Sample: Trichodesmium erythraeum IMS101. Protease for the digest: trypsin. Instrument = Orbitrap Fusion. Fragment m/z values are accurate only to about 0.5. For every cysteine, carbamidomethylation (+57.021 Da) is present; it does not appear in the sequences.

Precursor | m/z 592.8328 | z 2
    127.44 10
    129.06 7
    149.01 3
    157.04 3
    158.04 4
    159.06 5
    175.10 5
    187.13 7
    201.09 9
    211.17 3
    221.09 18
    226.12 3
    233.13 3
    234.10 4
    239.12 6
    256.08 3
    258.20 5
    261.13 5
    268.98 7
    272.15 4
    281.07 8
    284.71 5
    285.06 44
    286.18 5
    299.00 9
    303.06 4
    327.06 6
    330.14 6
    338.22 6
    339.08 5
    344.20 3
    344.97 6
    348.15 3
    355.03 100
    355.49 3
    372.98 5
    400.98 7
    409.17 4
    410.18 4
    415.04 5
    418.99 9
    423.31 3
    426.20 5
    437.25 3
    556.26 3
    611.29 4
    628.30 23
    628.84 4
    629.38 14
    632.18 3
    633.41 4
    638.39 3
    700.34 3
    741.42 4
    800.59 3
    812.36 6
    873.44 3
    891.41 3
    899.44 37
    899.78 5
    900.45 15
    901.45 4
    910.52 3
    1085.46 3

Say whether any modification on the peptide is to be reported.
None to report.

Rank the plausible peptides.
1. VWSALPGLWR | 99%

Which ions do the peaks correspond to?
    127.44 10 [none]
    129.06 7 [none]
    149.01 3 [none]
    157.04 3 [y1-H2O]
    158.04 4 [y1-NH3]
    159.06 5 [W immonium]
    175.10 5 [y1]
    187.13 7 [none]
    201.09 9 [none]
    211.17 3 [none]
    221.09 18 [none]
    226.12 3 [none]
    233.13 3 [none]
    234.10 4 [none]
    239.12 6 [none]
    256.08 3 [none]
    258.20 5 [a2]
    261.13 5 [none]
    268.98 7 [none]
    272.15 4 [none]
    281.07 8 [none]
    284.71 5 [none]
    285.06 44 [none]
    286.18 5 [none]
    299.00 9 [none]
    303.06 4 [none]
    327.06 6 [none]
    330.14 6 [none]
    338.22 6 [none]
    339.08 5 [none]
    344.20 3 [y2-NH3]
    344.97 6 [none]
    348.15 3 [none]
    355.03 100 [b3-H2O]
    355.49 3 [none]
    372.98 5 [none]
    400.98 7 [none]
    409.17 4 [none]
    410.18 4 [none]
    415.04 5 [none]
    418.99 9 [none]
    423.31 3 [none]
    426.20 5 [b4-H2O]
    437.25 3 [none]
    556.26 3 [none]
    611.29 4 [y5-NH3]
    628.30 23 [y5]
    628.84 4 [none]
    629.38 14 [none]
    632.18 3 [none]
    633.41 4 [none]
    638.39 3 [none]
    700.34 3 [none]
    741.42 4 [y6]
    800.59 3 [none]
    812.36 6 [y7]
    873.44 3 [none]
    891.41 3 [none]
    899.44 37 [y8]
    899.78 5 [none]
    900.45 15 [none]
    901.45 4 [none]
    910.52 3 [none]
    1085.46 3 [y9]

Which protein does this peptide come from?
PEP-utilising enzyme, mobile region (Tery_3593, Q10YK3), residues 619 to 628.